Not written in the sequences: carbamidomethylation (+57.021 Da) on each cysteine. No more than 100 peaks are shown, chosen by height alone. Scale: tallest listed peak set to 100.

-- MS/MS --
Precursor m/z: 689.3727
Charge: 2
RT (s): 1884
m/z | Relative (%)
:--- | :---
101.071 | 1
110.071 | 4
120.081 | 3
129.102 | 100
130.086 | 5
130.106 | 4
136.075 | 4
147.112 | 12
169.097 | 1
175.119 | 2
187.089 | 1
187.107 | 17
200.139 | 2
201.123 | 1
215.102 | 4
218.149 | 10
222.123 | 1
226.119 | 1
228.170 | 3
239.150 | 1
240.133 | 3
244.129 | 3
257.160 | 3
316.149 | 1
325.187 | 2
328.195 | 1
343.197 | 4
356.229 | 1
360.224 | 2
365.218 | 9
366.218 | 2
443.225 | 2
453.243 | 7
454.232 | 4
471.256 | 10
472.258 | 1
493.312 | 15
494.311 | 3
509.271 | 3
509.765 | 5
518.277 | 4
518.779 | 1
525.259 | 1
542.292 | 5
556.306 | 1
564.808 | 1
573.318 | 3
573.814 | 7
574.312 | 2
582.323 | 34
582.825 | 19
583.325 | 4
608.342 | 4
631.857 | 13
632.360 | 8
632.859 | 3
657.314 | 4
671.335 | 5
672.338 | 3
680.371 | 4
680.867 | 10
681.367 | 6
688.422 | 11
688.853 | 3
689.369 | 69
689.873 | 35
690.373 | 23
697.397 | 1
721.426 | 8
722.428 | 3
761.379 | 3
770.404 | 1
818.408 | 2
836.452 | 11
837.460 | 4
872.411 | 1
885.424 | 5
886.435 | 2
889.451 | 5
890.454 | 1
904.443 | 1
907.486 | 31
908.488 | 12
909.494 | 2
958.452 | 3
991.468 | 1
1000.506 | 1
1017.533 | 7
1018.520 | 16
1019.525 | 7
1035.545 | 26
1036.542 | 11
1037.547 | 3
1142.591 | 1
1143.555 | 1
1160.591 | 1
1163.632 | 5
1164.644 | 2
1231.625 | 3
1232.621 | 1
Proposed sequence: DVKQADLDKFAK (prob. 0.99)
Modified residues: none
Elemental formula: C61H100N16O20
Precursor error: +0.6 ppm
Share of listed intensity explained: 88%
Bond coverage: 11 of 11
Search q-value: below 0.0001
Taxon: Nasonia vitripennis
Measured neutral mass: 1376.731 Da
Order not shown by the fragments: none
Fragment matches: 101.071 immonium Q | 120.081 immonium F | 129.102 y1-H2O | 130.086 y1-NH3 | 130.106 y1-H2O isotope | 147.112 y1 | 187.107 a2 | 200.139 y2-H2O | 201.123 y2-NH3 | 215.102 b2 | 218.149 y2 | 228.170 internal-VK | 244.129 internal-DK | 257.160 internal-KQ | 325.187 b3-H2O | 328.195 internal-KQA | 343.197 b3 | 356.229 internal-VKQ | 365.218 y3 | 366.218 y3 isotope | 443.225 internal-KQAD | 453.243 b4-H2O | 454.232 b4-NH3 | 471.256 b4 | 472.258 b4 isotope | 493.312 y4 | 494.311 y4 isotope | 509.271 y9-H2O++ | 509.765 y9-NH3++ | 518.277 y9++ | 518.779 y9++ isotope | 542.292 b5 | 573.318 y10-H2O++ | 573.814 y10-NH3++ | 574.312 y10-NH3++ isotope | 582.323 y10++ | 582.825 y10++ isotope | 583.325 y10++ 2nd isotope | 608.342 y5 | 631.857 y11++ | 632.360 y11++ isotope | 632.859 y11++ 2nd isotope | 657.314 b6 | 680.371 parent-H2O++ | 689.369 parent++ | 689.873 parent++ isotope | 690.373 parent++ 2nd isotope | 721.426 y6 | 722.428 y6 isotope | 770.404 b7 | 836.452 y7 | 837.460 y7 isotope | 885.424 b8 | 886.435 b8 isotope | 907.486 y8 | 908.488 y8 isotope | 909.494 y8 2nd isotope | 1017.533 y9-H2O | 1018.520 y9-NH3 | 1019.525 y9-NH3 isotope | 1035.545 y9 | 1036.542 y9 isotope | 1037.547 y9 2nd isotope | 1142.591 b10-H2O | 1160.591 b10 | 1163.632 y10 | 1164.644 y10 isotope | 1231.625 b11 | 1232.621 b11 isotope

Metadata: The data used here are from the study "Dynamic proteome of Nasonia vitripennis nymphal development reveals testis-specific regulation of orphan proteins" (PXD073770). The sample was taken from Nasonia vitripennis. The peptides result from digestion with trypsin. The instrument used was Q Exactive HF.